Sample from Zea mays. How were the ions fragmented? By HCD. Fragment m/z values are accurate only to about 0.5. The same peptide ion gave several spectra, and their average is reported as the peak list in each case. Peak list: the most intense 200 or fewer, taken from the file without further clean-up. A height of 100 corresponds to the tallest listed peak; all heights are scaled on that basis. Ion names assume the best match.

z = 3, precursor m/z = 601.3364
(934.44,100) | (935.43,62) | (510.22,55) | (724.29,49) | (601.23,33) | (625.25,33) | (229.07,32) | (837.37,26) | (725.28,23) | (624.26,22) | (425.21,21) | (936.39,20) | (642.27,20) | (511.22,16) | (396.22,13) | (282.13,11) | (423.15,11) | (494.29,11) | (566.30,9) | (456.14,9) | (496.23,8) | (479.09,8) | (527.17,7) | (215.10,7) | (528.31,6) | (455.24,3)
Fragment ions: {"229.07": "b2", "423.15": "y3", "510.22": "y4", "511.22": "y4 13C", "624.26": "y11^2 or b6-H2O", "625.25": "y5", "642.27": "b6", "724.29": "y6", "725.28": "y6 13C", "837.37": "y7", "934.44": "y8", "935.43": "y8 13C"}
Best match: VEVVQSLLPLVDSFEK [99%]
Modified residues: none; Molecular formula: C83H136N18O26; Monoisotopic mass: 1800.9873 Da; Backbone bonds with an ion: 8 of 15